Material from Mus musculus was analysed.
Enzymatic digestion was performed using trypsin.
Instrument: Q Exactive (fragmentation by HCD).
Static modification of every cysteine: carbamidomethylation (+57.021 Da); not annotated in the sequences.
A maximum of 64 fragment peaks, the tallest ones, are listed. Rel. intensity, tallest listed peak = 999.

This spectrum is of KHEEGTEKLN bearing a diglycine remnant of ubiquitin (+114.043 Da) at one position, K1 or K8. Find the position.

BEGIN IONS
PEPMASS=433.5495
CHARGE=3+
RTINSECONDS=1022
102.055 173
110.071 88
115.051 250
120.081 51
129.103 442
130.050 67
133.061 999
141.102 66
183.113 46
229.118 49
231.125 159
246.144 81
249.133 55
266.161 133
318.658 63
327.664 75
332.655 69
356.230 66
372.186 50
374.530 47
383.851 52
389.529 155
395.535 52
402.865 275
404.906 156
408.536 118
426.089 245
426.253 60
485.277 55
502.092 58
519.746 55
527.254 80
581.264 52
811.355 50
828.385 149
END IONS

Localized to K8: KHEEGTEK[GG]LN. The ions b(2)+ at 266.161, b(5)+ at 581.264 and b(7)+ at 811.355 fit K8 and not K1.

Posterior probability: 0.99
Fragment ions: 102.055 (imm E); 110.071 (imm H); 115.051 (y(1)-H2O+); 133.061 (y(1)+); 229.118 (y(2)-NH3+); 246.144 (y(2)+); 249.133 (b(2)-NH3+); 266.161 (b(2)+); 332.655 (b(6)-H2O++); 527.254 (b(8)++); 581.264 (b(5)+); 811.355 (b(7)+)